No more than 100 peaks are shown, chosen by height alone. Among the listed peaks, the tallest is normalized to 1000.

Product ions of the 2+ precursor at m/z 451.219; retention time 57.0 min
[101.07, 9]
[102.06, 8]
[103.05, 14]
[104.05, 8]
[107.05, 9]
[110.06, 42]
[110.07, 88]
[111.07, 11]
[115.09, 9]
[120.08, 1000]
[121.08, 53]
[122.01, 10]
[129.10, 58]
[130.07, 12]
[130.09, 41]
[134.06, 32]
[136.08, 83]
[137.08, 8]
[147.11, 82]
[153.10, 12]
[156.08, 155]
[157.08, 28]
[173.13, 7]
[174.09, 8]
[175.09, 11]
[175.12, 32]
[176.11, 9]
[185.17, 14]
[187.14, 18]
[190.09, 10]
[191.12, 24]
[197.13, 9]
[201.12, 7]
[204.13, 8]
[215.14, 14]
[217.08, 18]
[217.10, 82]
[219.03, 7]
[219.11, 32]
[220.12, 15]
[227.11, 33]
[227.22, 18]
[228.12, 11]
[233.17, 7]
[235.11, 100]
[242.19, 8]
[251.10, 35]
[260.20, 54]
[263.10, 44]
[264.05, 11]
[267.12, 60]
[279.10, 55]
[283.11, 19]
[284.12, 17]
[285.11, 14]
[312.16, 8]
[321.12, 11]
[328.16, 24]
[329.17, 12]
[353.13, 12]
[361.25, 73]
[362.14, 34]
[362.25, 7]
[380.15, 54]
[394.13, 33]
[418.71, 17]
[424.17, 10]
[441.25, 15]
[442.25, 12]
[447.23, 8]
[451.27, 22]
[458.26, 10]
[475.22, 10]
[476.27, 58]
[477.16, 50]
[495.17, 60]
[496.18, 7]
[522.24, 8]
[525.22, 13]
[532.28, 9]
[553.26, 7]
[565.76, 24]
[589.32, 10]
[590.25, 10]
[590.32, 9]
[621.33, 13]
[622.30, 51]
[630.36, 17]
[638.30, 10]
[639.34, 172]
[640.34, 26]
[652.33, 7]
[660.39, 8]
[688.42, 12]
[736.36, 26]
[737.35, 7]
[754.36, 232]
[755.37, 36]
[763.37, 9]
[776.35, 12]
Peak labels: 120.08 is immonium F; 121.08 is immonium F isotope; 129.10 is y1-18; 130.09 is y1-17; 136.08 is immonium Y; 137.08 is immonium Y isotope; 147.11 is y1; 187.14 is internal-TL-28; 197.13 is internal-TL-18; 215.14 is internal-TL; 217.08 is internal-DT; 235.11 is a2; 242.19 is y2-18; 251.10 is internal-DY-28; 260.20 is y2; 263.10 is b2; 279.10 is internal-DY; 361.25 is y3; 362.14 is internal-YDT-18; 362.25 is y3 isotope; 380.15 is internal-YDT; 394.13 is internal-DYD; 458.26 is y4-18; 476.27 is y4; 495.17 is internal-DYDT; 496.18 is internal-DYDT isotope; 621.33 is y5-18; 639.34 is y5; 640.34 is y5 isotope; 736.36 is y6-18; 754.36 is y6; 755.37 is y6 isotope
Peptide matches:
- FDYDTLK - high
Elemental formula: C42H60N8O14 | Calculated monoisotopic mass: 900.4229 Da | Matched intensity: 65% | Backbone bonds with an ion: 6 of 6 | Species: Danio rerio | Precursor neutral mass: 900.423 Da

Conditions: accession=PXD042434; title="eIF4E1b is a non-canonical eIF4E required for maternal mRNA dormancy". This one is from Danio rerio. Digestion was done with trypsin. Precursors were fragmented using HCD.